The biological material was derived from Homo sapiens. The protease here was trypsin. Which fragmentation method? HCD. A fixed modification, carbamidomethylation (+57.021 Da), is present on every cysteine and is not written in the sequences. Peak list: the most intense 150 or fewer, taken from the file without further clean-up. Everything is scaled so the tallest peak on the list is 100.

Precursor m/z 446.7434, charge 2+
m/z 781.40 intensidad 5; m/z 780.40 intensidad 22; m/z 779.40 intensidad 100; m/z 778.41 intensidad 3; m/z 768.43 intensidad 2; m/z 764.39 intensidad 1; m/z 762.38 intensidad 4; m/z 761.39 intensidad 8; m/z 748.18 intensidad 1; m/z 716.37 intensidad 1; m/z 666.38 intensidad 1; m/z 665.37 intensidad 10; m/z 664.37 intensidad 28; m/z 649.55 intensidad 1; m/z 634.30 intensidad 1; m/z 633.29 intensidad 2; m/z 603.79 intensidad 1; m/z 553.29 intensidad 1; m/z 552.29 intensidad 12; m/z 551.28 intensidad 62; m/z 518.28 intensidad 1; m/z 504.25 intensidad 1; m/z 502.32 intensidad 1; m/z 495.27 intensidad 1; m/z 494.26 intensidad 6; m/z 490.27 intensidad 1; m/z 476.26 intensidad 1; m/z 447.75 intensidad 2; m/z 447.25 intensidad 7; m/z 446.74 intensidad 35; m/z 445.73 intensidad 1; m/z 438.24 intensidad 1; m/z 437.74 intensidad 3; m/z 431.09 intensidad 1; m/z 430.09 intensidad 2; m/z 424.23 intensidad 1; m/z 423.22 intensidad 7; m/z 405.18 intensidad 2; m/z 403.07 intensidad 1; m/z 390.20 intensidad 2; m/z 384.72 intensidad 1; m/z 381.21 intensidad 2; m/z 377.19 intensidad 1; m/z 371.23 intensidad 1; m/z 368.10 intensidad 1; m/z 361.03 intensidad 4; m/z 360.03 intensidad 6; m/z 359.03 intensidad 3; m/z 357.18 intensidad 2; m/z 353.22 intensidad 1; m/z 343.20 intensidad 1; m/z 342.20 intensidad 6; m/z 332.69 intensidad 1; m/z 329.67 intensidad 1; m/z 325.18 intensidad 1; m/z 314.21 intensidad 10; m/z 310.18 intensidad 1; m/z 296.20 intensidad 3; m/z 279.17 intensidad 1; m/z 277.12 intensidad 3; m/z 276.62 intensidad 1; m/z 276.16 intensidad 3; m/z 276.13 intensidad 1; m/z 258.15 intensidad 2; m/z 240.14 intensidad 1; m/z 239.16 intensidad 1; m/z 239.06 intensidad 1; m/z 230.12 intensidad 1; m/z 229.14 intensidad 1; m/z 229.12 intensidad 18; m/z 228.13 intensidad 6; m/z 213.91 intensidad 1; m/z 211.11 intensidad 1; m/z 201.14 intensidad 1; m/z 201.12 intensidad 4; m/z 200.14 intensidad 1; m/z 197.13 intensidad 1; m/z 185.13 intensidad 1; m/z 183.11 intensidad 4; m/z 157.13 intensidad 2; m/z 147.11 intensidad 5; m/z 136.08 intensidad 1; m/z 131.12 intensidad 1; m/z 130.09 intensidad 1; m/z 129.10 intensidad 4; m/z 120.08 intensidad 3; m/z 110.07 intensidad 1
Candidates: {"LN(deam)LGAFEK": "very strong"}
Modifications: deamidation on N2; Precursor mass error: +2.3 ppm; Source protein: Signal-transducing adaptor protein 2 (STAP2, Q9UGK3); Taxon: Homo sapiens; Stretches of unproven order: none
Peaks accounted for:
120.08 Imm-F
129.10 y1-H2O+
130.09 y1-NH3+
147.11 y1+
201.12 a2+
211.11 b2-H2O+
229.12 b2+
230.12 b2+ isotope
258.15 y2-H2O+
276.16 y2+
277.12 FE internal
314.21 a3+
325.18 b3-NH3+
332.69 y6++
342.20 b3+
343.20 b3+ isotope
357.18 N(deam)LGA internal
381.21 b4-H2O+
390.20 y7++
405.18 GAFE internal
423.22 y3+
424.23 y3+ isotope
437.74 parent-H2O++
438.24 parent-H2O++ isotope
446.74 parent++
447.25 parent++ isotope
447.75 parent++ 2nd isotope
494.26 y4+
495.27 y4+ isotope
551.28 y5+
552.29 y5+ isotope
553.29 y5+ 2nd isotope
664.37 y6+
665.37 y6+ isotope
666.38 y6+ 2nd isotope
761.39 y7-H2O+
779.40 y7+
780.40 y7+ isotope
781.40 y7+ 2nd isotope